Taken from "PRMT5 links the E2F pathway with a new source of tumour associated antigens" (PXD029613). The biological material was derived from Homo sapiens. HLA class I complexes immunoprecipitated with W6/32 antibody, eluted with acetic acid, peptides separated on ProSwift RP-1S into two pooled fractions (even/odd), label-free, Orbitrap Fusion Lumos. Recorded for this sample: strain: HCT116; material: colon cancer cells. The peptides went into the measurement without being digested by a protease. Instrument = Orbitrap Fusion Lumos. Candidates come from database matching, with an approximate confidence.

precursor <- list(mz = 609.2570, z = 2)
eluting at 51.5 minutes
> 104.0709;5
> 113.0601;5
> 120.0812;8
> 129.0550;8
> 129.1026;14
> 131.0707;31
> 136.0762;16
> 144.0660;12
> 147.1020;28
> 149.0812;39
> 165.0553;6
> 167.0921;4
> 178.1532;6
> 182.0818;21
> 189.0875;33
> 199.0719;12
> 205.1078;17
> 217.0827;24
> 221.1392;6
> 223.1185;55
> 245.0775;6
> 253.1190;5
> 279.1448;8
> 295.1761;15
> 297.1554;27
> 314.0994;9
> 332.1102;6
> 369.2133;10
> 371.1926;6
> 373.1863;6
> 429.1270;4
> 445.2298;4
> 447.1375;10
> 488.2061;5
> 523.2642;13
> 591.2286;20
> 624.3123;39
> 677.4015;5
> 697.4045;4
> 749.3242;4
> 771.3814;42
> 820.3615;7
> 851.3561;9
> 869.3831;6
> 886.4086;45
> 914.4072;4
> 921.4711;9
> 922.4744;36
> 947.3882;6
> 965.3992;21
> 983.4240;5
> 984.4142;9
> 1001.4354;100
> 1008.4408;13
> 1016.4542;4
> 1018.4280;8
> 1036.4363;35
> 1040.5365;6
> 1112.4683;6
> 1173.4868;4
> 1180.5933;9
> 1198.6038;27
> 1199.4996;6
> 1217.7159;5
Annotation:
120.0812	immonium F
136.0762	immonium Y
182.0818	y1
189.0875	a2
199.0719	b2-H2O
217.0827	b2
253.1190	y2
314.0994	b3-H2O
332.1102	b3
429.1270	b4-H2O
447.1375	b4
523.2642	y4
624.3123	y5
771.3814	y6
851.3561	b7
869.3831	y7-NH3
886.4086	y7
947.3882	b8-H2O
965.3992	b8
983.4240	y8-H2O
984.4142	y8-NH3
1001.4354	y8
1008.4408	a9
1018.4280	b9-H2O
1036.4363	b9
Proposed sequence: DTDDFTRNAY
Reliability: very high, 99%
Alternative assignments: nothing close
Modifications: none
Molecular formula: C51H72N14O21
Theoretical neutral mass: 1216.4996 Da
Precursor error: -0.2 ppm
Matched intensity: 51%
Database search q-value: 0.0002
Species: Homo sapiens